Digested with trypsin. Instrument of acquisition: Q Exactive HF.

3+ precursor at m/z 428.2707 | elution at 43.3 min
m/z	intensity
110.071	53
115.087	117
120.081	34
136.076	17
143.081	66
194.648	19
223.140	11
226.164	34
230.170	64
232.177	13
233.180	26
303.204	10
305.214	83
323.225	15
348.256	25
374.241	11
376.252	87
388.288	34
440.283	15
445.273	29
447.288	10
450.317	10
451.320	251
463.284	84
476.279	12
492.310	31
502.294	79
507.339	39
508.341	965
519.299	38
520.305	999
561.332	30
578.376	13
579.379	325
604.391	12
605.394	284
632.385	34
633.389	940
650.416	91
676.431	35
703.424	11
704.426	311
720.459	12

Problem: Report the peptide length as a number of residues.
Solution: It contains 8 residues.

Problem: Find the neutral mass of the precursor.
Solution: 1281.790 Da, from (m/z − 1.00728) × 3.

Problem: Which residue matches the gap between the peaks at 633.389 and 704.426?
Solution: Delta = 71.037; match: alanine (A) (residue mass 71.037).

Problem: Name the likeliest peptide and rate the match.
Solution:
- [TMTpro]-ASGLAAGK[TMTpro] | 0.99

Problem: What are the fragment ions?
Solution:
- 520.305: b3
- 508.341: y2
- 633.389: b4
- 579.379: y3
- 704.426: b5
- 605.394: a4
- 451.320: y1
- 115.087: internal-AA-CO
- 650.416: y4
- 376.252: b1
- 463.284: b2
- 305.214: cleaved tag
- 502.294: b3-H2O
- 143.081: internal-AA
- 676.431: a5
- 226.164: y1(2+)
- 492.310: a3
- 445.273: b2-H2O
- 348.256: a1

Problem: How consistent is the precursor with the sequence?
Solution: The calculated m/z is 428.2707, so the error is +0.1 ppm.

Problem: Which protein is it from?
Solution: Trifunctional purine biosynthetic protein adenosine-3 (Gart, A6JLG8), residues 149 to 156.

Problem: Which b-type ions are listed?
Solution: b1, b2, b3, b4 and b5.

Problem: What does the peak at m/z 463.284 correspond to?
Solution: The ion b2 gives the peak at m/z 463.284; it corresponds to the first 2 residues (AS), charge 1+.